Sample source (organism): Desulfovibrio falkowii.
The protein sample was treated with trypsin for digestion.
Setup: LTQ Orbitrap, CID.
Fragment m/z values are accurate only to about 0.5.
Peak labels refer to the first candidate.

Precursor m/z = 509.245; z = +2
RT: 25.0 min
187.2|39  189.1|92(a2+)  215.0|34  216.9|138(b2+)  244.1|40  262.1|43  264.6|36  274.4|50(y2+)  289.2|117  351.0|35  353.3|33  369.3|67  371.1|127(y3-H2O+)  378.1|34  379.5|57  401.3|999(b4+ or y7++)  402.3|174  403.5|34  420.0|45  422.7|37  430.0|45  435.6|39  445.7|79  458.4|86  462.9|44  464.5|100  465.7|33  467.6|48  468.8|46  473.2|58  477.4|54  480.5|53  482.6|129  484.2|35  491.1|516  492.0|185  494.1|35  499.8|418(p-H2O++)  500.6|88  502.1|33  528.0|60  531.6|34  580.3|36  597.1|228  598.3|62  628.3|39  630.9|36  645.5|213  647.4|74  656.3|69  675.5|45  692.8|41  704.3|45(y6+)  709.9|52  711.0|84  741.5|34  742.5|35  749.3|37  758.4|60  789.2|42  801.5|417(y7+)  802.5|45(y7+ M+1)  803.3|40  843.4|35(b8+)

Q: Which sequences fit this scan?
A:
1) SEPSDLDVR	very high

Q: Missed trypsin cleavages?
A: No, none.

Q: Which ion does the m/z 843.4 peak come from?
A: Ion b8+ is the peak at m/z 843.4: the first 8 residues (SEPSDLDV), charge 1+.

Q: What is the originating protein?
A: DUF4198 domain-containing protein (Defa_18870, A0ABQ0E9L1), residues 35 to 43.

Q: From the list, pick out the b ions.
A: b2 and b8.